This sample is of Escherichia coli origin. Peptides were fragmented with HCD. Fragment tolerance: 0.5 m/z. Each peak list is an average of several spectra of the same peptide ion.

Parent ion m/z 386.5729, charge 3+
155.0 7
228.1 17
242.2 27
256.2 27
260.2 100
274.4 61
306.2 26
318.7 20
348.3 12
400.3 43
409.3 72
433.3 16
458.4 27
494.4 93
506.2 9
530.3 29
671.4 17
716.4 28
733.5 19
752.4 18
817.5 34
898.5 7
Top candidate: KLVHSVSFLK
Confidence in the match: very high
Formula: C55H92N14O13 | Theoretical neutral mass: 1156.6968 Da | Cleavages seen: 4 of 9 | Source protein: Sodium/glutamate symporter (gltS, P0AER8) | Location: 22-31 | Organism: Escherichia coli
Assigned peaks: b2 at 242.2 | y2 at 260.2 | b5-18^2+ at 274.4 | y8^3+ at 306.2 | y7-18^2+ at 400.3 | y7^2+ at 409.3 | y4 at 494.4 | b9^2+ or y9-18^2+ at 506.2 | b7-18 at 733.5 | y7 at 817.5 | b8 at 898.5